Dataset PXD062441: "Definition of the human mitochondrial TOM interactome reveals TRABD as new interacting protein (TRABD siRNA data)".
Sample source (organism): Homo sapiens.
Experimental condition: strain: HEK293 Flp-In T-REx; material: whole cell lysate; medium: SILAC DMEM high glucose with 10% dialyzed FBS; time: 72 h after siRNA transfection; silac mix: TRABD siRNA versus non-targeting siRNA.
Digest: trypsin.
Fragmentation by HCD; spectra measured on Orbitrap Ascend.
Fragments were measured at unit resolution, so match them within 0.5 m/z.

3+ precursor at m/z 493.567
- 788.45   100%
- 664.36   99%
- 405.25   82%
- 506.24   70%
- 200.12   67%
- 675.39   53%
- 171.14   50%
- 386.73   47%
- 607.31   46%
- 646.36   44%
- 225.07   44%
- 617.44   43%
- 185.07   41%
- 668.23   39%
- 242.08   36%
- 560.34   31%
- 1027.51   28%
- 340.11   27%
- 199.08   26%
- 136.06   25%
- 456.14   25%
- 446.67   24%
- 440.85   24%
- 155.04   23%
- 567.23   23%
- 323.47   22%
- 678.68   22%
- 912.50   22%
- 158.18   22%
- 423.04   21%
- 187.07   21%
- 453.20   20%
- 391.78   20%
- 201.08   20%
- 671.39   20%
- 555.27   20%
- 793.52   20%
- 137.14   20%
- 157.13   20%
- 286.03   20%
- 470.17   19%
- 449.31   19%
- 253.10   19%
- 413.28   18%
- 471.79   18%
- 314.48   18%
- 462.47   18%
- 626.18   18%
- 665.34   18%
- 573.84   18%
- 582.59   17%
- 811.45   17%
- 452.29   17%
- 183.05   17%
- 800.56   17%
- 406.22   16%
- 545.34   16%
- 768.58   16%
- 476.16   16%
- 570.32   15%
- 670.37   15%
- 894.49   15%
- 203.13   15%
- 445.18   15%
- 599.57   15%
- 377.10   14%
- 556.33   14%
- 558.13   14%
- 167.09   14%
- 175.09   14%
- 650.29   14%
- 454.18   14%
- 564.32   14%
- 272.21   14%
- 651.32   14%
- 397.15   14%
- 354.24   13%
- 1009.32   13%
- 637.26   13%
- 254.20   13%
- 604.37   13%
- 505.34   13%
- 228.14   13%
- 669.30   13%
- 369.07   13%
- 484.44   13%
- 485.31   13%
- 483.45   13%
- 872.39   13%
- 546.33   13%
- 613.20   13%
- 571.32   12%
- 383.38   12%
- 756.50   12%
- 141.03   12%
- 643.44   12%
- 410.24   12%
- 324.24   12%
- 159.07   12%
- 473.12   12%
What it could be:
- NISHDTFGTTYGR[Label:13C(6)15N(4)] (99%)
Mods: a heavy SILAC label on R13
Formula: C57[13C]6H93N15[15N]4O22
Monoisotopic mass: 1477.6825 Da
Matched intensity: 33%
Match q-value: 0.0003
Protein match: Ribosome production factor 2 homolog (RPF2, Q9H7B2)
Protein's organism: Homo sapiens
Neutral mass: 1477.679 Da
Fragment annotation: 136.06: imm(Y), 167.09: y1-H2O, 185.07: y1, 200.12: a2, 225.07: y2-NH3, 228.14: b2, 242.08: y2, 405.25: y3, 452.29: b4, 506.24: y4, 567.23: b5, 607.31: y5, 626.18: y11^2, 650.29: b6-H2O, 664.36: y6, 665.34: y6 isotope, 668.23: b6, 669.30: b6 isotope, 811.45: y7, 872.39: b8, 912.50: y8, 1027.51: y9